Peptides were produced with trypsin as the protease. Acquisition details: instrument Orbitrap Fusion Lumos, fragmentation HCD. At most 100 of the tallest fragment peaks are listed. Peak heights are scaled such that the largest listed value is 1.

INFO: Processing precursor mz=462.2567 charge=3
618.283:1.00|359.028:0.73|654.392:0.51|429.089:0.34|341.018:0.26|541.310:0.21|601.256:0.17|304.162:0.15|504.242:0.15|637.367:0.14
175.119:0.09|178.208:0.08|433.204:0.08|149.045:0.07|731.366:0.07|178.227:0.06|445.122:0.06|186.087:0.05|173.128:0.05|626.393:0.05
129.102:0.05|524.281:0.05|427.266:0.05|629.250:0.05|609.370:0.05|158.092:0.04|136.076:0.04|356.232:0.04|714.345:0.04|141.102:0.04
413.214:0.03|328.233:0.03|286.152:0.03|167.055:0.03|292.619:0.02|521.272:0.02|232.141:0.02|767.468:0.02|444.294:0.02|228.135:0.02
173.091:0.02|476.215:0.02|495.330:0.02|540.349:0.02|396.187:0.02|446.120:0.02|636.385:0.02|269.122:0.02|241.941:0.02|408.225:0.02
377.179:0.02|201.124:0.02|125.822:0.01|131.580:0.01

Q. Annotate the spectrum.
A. {"y5": 618.283, "b5": 654.392, "b4": 541.310, "y5-NH3": 601.256, "y2": 304.162, "y4": 504.242, "b5-NH3": 637.367, "y1": 175.119, "y3": 433.204, "y6": 731.366, "AN internal": 186.087, "a5": 626.393, "b4-NH3": 524.281, "b3": 427.266, "y1-NH3": 158.092, "b2": 356.232, "y6-NH3": 714.345, "a2": 328.233, "y2-H2O": 286.152, "NL internal": 228.135, "b5-H2O": 636.385}

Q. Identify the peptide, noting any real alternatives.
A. {"K[+114.0429]LANLINAEER": 0.99}

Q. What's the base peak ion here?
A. The ion y5 gives the peak at m/z 618.283; it corresponds to the last 5 residues (NAEER), charge 1+.